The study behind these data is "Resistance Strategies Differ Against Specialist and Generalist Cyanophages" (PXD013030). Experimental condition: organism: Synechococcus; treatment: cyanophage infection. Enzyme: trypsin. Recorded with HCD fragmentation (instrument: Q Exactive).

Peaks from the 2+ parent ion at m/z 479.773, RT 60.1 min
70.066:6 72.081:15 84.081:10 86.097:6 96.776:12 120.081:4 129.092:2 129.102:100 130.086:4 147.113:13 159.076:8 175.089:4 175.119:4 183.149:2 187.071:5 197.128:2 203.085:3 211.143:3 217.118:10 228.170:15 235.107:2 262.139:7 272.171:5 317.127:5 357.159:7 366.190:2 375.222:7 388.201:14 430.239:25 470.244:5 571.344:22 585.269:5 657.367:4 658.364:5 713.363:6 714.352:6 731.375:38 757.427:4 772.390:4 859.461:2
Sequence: VKC(+57.02)PVLDK [confident]
Formula: C42H75N11O12S
Monoisotopic mass: 957.5317 Da
Share of listed intensity explained: 79%
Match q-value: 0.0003
Measured neutral mass: 957.531 Da
Order not shown by the fragments: P4-V5
Interpreted peaks: 147.113 = y(1) +K, 262.139 = y(2) +D, 375.222 = y(3) +L, 571.344 = y(5) +PV, 731.375 = y(6) +C(+57.02), 366.190 = y(6) 2+, 859.461 = y(7) +K, 430.239 = y(7) 2+, 228.170 = b(2) +VK, 388.201 = b(3) +C(+57.02), 129.102 = y(1)-H2O, 130.086 = y(1)-NH3, 713.363 = y(6)-H2O, 714.352 = y(6)-NH3, 211.143 = b(2)-NH3, 197.128 = PV internal, 357.159 = C(+57.02)PV internal, 470.244 = C(+57.02)PVL internal, 70.066 = imm(P), 72.081 = imm(V), 84.081 = imm(K-NH3), 86.097 = imm(L/I)